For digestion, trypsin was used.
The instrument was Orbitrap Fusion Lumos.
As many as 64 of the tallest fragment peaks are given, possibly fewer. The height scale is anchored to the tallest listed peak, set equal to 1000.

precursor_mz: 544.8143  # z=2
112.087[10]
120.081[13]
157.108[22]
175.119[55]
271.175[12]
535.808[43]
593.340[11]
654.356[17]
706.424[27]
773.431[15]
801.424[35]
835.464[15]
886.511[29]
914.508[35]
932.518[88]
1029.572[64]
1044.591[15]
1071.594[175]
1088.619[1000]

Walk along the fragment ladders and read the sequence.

A neutral mass of 1087.614 Da follows from the precursor at m/z 544.8143 with charge 2+.

y series, read from the C-terminus, starting from water plus a proton (19.018):
y1 175.119: +156.101 = R
y 593.340: +418.221 = an open gap
y 706.424: +113.084 = L/I
y 835.464: +129.040 = E
y 932.518: +97.054 = P
What remains between the final y ion and the whole peptide (MH+)? 156.10 = R

b series read N-terminus first; origin at a proton (1.007):
b 654.356: +653.349 = an open gap
b 801.424: +147.068 = F
b 914.508: +113.084 = L/I
End of the b ladder to MH+ - H2O: 156.10 = R

From b 654.356, y 593.340 and the neutral mass: 158.07 = a gap consistent with A + S, or G + T

Sequence with mass gaps: RPEL{158.07}FLR. Leu and Ile weigh the same, so both are written L.

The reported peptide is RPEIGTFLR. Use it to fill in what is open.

GT accounts for the 158.07 gap (calc. 158.069).
Total: 1087.614 Da calculated, 1087.614 Da from the precursor.

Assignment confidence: confident
Peak labels: y1+ = 175.119, y5+ = 593.340, y6+ = 706.424, y7+ = 835.464, y8+ = 932.518, b6+ = 654.356, b7+ = 801.424, b8+ = 914.508, y1-H2O+ = 157.108, y2-NH3+ = 271.175, a7+ = 773.431, a8+ = 886.511, precursor-H2O++ = 535.808, precursor+ = 1088.619, immonium R-NH3 = 112.087, immonium F = 120.081